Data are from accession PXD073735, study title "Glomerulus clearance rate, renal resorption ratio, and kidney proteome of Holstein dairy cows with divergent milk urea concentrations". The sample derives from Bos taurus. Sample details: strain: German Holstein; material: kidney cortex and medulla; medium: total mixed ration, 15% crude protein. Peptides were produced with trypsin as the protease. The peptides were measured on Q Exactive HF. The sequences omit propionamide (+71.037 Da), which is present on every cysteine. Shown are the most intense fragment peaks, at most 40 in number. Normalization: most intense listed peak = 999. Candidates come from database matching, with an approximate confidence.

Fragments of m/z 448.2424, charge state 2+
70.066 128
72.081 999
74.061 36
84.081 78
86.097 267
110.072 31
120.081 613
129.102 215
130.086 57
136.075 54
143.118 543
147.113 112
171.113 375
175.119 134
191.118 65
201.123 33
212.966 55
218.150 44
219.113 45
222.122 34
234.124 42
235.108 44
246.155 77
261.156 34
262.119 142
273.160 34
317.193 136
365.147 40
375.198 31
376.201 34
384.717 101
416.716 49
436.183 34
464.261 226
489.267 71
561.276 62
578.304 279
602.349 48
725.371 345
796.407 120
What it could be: {"VAFNFAAR": "confident"}
Calculated mass: 894.4712 Da | Precursor mass error: -1.0 ppm | Bond coverage: 7 of 7 | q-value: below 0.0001 | Species: Bos taurus | Precursor neutral mass: 894.470 Da | Order not shown by the fragments: none
Peaks accounted for: 175.119 -> y1 | 246.155 -> y2 | 317.193 -> y3 | 464.261 -> y4 | 578.304 -> y5 | 725.371 -> y6 | 796.407 -> y7 | 171.113 -> b2 | 561.276 -> b5-H2O | 143.118 -> a2 | 191.118 -> internal AF-CO | 219.113 -> internal AF | 234.124 -> internal FN-CO | 262.119 -> internal FN | 72.081 -> Imm-V | 120.081 -> Imm-F